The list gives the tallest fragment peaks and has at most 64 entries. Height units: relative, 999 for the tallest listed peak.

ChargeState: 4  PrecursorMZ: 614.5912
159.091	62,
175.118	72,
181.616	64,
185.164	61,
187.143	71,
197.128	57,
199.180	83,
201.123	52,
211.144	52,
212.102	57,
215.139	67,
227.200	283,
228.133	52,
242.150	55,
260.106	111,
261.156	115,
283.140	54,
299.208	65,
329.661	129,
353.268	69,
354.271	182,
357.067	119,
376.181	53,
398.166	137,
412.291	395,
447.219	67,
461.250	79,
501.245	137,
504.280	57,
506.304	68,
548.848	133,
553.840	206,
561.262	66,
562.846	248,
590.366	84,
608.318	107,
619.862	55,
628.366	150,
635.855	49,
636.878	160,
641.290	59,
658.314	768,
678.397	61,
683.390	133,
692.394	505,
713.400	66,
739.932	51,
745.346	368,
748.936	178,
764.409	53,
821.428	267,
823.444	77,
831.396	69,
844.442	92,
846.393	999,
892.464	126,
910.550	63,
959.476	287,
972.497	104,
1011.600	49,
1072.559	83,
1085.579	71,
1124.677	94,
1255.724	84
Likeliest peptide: KGILPKAMATIMQIITSPNADNK, 0.99
Formula: C107H187N29O32S2; Calculated mass: 2454.3338 Da; Intensity explained: 67%; Bond coverage: 15 of 22; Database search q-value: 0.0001; Organism: Drosophila melanogaster; Measured neutral mass: 2454.336 Da
Ion assignments:
* 187.14 = TI-CO internal
* 197.13 = TI-H2O internal
* 211.14 = LP internal
* 212.10 = PN internal
* 215.14 = TI internal
* 242.15 = QI internal
* 260.11 = MQ internal
* 261.16 = y2
* 283.14 = PNA internal
* 299.21 = b3
* 329.66 = y6²⁺
* 376.18 = y3
* 398.17 = PNAD internal
* 412.29 = b4
* 447.22 = y4
* 506.30 = b10²⁺
* 553.84 = b11-H2O²⁺
* 561.26 = y5
* 562.85 = b11²⁺
* 628.37 = b12²⁺
* 641.29 = y6-NH3
* 658.31 = y6
* 683.39 = b13-H2O²⁺
* 692.39 = b13²⁺
* 739.93 = b14-H2O²⁺
* 745.35 = y7
* 748.94 = b14²⁺
* 846.39 = y8
* 910.55 = b9
* 959.48 = y9
* 1011.60 = b10
* 1072.56 = y10
* 1124.68 = b11
* 1255.72 = b12
Probable co-eluting peptide: INYLIGGFAAGGVFGAWK [z=3] - b2 228.13, y4 461.25, b4 504.28, y5 608.32, y7 764.41, y8 821.43, y9 892.46

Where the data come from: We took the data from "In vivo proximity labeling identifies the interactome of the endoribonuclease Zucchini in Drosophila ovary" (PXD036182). organism=Drosophila melanogaster. The sample: material: ovary; genotype: transgenic Zucchini-TurboID; treatment: bait: Zucchini-TurboID; extract: streptavidin-enriched biotinylated peptides. Proteins were subjected to digestion with trypsin. Which instrument and fragmentation? Orbitrap Eclipse and HCD.